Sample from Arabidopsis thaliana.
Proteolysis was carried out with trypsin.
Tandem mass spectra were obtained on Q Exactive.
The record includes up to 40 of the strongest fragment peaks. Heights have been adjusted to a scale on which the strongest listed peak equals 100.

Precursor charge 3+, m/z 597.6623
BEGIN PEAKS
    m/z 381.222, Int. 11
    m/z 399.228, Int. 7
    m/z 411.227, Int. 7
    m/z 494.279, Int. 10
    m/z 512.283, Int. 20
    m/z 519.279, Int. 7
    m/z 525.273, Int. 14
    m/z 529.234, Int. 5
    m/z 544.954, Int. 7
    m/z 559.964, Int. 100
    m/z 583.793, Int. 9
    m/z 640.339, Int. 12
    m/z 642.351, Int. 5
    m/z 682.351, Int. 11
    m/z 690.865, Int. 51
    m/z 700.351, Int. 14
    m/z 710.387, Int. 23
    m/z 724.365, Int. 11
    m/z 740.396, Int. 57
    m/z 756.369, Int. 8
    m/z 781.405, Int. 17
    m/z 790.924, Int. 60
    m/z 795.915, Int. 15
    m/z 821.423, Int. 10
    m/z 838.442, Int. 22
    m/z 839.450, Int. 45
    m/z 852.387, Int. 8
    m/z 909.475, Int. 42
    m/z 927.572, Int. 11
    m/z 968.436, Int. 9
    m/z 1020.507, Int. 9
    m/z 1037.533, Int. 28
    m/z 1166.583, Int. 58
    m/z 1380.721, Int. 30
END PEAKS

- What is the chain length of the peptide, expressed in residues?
  15 residues in total.

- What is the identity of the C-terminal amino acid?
  K, lysine.

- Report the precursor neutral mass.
  With 1.00728 as the proton mass, (m/z − 1.00728) × 3 = 1789.965 Da.

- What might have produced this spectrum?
  1. IPTVTIEQAQK(cam)NYTK [90%]

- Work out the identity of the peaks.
  PTVT internal: 399.228
y3: 411.227
y8^2+: 519.279
y4: 525.273
y14^3+: 559.964
y9^2+: 583.793
y10^2+: 640.339
b12-NH3^2+: 682.351
b12^2+: 690.865
y5: 710.387
y12^2+: 740.396
y13^2+: 790.924
y6-NH3: 821.423
y6: 838.442
y14^2+: 839.450
y7: 909.475
y8-NH3: 1020.507
y8: 1037.533
y9: 1166.583
b12: 1380.721